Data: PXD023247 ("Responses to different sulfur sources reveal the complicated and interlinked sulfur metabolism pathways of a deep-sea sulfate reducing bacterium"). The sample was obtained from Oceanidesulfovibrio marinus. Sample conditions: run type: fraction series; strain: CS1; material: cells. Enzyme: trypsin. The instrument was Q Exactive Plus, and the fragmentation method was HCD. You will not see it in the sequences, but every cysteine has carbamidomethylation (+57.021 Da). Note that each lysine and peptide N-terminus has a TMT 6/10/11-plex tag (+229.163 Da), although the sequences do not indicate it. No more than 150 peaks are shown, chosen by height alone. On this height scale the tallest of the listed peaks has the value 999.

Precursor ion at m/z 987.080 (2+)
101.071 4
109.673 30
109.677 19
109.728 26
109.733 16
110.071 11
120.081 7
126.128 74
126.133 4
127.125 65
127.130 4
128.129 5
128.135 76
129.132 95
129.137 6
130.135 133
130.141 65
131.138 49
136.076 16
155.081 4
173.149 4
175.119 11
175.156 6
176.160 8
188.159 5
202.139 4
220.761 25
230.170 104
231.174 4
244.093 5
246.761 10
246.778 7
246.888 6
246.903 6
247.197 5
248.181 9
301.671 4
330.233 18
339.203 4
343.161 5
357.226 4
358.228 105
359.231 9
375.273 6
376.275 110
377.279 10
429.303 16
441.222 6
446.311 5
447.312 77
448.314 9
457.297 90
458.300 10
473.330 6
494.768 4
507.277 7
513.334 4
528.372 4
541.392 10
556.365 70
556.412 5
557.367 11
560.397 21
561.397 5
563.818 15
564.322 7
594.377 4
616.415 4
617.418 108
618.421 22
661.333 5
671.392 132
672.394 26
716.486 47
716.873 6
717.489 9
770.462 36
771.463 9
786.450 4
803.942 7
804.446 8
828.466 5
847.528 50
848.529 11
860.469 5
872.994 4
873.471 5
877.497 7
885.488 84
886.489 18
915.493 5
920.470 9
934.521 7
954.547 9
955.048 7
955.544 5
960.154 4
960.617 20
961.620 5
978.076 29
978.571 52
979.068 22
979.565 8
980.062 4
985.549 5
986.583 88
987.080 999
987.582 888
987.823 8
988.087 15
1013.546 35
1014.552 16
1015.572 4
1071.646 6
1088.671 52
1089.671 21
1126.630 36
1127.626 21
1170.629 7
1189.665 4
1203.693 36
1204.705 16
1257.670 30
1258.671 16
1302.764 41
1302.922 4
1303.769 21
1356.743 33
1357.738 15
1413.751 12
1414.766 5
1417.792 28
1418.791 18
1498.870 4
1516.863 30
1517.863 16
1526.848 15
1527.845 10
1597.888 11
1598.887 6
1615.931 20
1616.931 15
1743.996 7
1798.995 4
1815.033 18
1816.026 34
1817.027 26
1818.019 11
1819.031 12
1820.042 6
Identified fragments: 101.07 imm Q | 126.13 reporter ion | 126.13 reporter ion | 127.13 reporter ion | 127.13 reporter ion | 128.13 reporter ion | 128.14 reporter ion | 129.13 reporter ion | 129.14 reporter ion | 130.14 reporter ion | 130.14 reporter ion | 131.14 reporter ion | 230.17 whole tag | 231.17 whole tag 13C | 244.09 int DQ | 330.23 a1 | 343.16 int VDQ | 358.23 b1 | 359.23 b1 13C | 376.28 y1 | 377.28 y1 13C | 429.30 a2 | 447.31 y2 | 448.31 y2 13C | 457.30 b2 | 458.30 b2 13C | 528.37 a3 | 556.37 b3 | 557.37 b3 13C | 560.40 y3 | 561.40 y3 13C | 617.42 y4 | 618.42 y4 13C | 671.39 b4 | 672.39 b4 13C | 716.49 y5 | 717.49 y5 13C | 770.46 b5 | 771.46 b5 13C | 847.53 y6 | 848.53 y6 13C | 885.49 b6 | 886.49 b6 13C | 960.62 y7 | 961.62 y7 13C | 978.08 p-18^2 | 978.57 p-17^2 | 979.07 p-17^2 13C | 979.57 p-17^2 13C2 | 980.06 p-17^2 13C3 | 985.55 a7 | 987.08 p^2 | 987.58 p^2 13C | 988.09 p^2 13C2 | 1013.55 b7 | 1014.55 b7 13C | 1071.65 y8-17 | 1088.67 y8 | 1089.67 y8 13C | 1126.63 b8 | 1127.63 b8 13C | 1203.69 y9 | 1204.71 y9 13C | 1257.67 b9 | 1258.67 b9 13C | 1302.76 y10 | 1303.77 y10 13C | 1356.74 b10 | 1357.74 b10 13C | 1413.75 b11 | 1414.77 b11 13C | 1417.79 y11 | 1418.79 y11 13C | 1516.86 y12 | 1517.86 y12 13C | 1526.85 b12 | 1527.85 b12 13C | 1597.89 b13 | 1598.89 b13 13C | 1615.93 y13 | 1616.93 y13 13C
Best match: QVVDVDQLMVGLAK 0.99
Modifications: only the fixed ones | Monoisotopic mass: 1972.1433 Da | Intensity explained: 87% | Backbone bonds with an ion: 13 of 13 | Observed mass: 1972.145 Da | Residues whose order the peaks leave open: none